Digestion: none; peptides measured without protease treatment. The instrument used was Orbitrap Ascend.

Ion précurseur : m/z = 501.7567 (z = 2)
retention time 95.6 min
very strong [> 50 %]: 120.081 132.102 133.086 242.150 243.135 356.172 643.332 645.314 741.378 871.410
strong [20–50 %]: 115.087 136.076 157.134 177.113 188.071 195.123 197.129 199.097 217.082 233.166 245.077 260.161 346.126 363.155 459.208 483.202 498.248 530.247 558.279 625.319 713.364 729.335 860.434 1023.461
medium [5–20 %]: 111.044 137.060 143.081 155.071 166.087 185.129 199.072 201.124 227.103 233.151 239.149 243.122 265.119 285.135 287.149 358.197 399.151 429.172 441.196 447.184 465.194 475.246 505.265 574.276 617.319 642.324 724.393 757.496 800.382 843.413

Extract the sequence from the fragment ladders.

The neutral mass of the precursor (m/z 501.7567, 2+) is 1001.499 Da.

Starting from water plus a proton (19.018), the y series reads from the C-terminus:
y1 132.102: +113.084 = L/I
y3 358.197: +226.095 = a gap that may be E + P (this step gives no order)
y4 505.265: +147.068 = F
y5 642.324: +137.059 = H
y6 713.364: +71.040 = A
y7 860.434: +147.070 = F
Subtract the last y ion from the whole peptide (MH+): 142.07 = perhaps A + A

b series, read from the N-terminus, beginning at a proton (1.007):
b2 143.081: +142.074 = perhaps A + A
b 498.248: +355.167 = unidentified residues
b 645.314: +147.066 = F
b 871.410: +226.096 = a gap that may be E + P (this step gives no order)
Step from the final b ion to the whole peptide (MH+ - H2O): 113.09 = L/I

What the steps support is [142.074 Da]FAHF[226.096 Da]L; they leave the rest open. Each L may be isoleucine.

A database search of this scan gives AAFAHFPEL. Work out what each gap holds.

AA weighs 142.074, for the gap of 142.074.
PE weighs 226.095, for the gap of 226.096.
The peptide's calculated mass is 1001.497 Da.

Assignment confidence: 0.99
What each peak is:
- 132.102: y1
- 358.197: y3
- 505.265: y4
- 642.324: y5
- 713.364: y6
- 860.434: y7
- 143.081: b2
- 498.248: b5
- 645.314: b6
- 871.410: b8
- 243.135: y2-H2O
- 115.087: a2
- 617.319: a6
- 843.413: a8
- 356.172: internal FAH
- 120.081: imm F